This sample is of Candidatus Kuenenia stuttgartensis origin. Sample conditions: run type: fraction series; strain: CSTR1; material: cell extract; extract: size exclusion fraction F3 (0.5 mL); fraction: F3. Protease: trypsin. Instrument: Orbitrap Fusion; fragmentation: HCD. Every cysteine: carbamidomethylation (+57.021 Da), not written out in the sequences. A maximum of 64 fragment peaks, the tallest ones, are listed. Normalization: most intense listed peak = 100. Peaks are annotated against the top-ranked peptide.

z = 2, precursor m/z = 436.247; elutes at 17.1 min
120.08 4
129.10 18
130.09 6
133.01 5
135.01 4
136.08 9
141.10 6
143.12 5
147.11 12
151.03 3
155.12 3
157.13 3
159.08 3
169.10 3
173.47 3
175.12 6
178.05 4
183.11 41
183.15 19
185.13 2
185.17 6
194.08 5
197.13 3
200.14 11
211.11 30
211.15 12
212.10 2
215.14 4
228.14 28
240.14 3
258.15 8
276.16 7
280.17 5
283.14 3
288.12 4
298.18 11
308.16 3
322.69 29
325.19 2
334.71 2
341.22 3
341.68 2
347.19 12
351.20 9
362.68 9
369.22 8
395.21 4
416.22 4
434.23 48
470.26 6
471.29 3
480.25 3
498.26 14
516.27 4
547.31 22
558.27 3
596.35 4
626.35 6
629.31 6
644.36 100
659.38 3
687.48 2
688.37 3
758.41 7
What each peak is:
  147.11 y1+ +K
  276.16 y2+ +E
  347.19 y3+ +A
  434.23 y4+ +S
  547.31 y5+ +L
  644.36 y6+ +P
  322.69 y6++
  758.41 y7+ +N
  228.14 b2+ +LN
  325.19 b3+ +P
  129.10 y1-H2O+
  130.09 y1-NH3+
  258.15 y2-H2O+
  416.22 y4-H2O+
  626.35 y6-H2O+
  211.11 b2-NH3+
  308.16 b3-NH3+
  200.14 a2+
  159.08 internal-SA
  183.15 internal-PL-CO
  211.15 internal-PL
  212.10 internal-NP
  280.17 internal-PLS-H2O
  288.12 internal-SAE
  298.18 internal-PLS
  369.22 internal-PLSA
  498.26 internal-PLSAE
Putative peptide: LNPLSAEK
Match confidence: 0.99
PTMs: none | Molecular formula: C38H66N10O13 | Theoretical neutral mass: 870.4811 Da | Explained intensity: 69% | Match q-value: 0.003 | Observed mass: 870.479 Da | Cleavage: one end was not made by the enzyme | Order not shown by the fragments: none